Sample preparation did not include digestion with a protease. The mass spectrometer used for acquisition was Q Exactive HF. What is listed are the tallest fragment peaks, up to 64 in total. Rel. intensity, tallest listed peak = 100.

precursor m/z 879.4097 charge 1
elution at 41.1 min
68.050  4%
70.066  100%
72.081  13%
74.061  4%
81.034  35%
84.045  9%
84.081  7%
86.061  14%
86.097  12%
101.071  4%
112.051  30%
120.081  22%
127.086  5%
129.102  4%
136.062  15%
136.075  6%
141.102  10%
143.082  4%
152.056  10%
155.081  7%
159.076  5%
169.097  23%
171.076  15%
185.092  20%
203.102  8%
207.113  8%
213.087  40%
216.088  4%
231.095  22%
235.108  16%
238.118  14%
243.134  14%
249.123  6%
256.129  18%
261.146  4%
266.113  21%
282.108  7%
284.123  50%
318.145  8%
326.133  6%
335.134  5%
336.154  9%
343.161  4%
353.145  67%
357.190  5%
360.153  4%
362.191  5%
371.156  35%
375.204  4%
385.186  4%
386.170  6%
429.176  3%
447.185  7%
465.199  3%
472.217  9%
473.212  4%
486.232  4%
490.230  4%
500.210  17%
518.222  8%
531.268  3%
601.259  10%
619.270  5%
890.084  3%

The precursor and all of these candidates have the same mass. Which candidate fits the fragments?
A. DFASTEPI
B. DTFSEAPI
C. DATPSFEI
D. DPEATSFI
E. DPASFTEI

Answer: E, DPASFTEI. In terms of matched b and y ions, the counts are 0 for A, 0 for B, 2 for C, 1 for D and 7 for E.

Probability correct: 98%
Labelled peaks:
ion	m/z
Imm-P	70.066
Imm-T	74.061
Imm-E-H2O	84.045
Imm-L/I	86.097
Imm-F	120.081
internal PA-CO	141.102
internal AS	159.076
internal PA	169.097
a(2)	185.092
internal TE-CO	203.102
internal SF-CO	207.113
b(2)	213.087
internal TE	231.095
internal SF	235.108
y(2)-H2O	243.134
internal FT	249.123
a(3)	256.129
y(2)	261.146
b(3)	284.123
internal SFT-H2O	318.145
internal SFT	336.154
a(4)	343.161
b(4)-H2O	353.145
y(3)	362.191
b(4)	371.156
internal SFTE	465.199
a(5)	490.230
b(5)-H2O	500.210
b(5)	518.222
b(6)-H2O	601.259
b(6)	619.270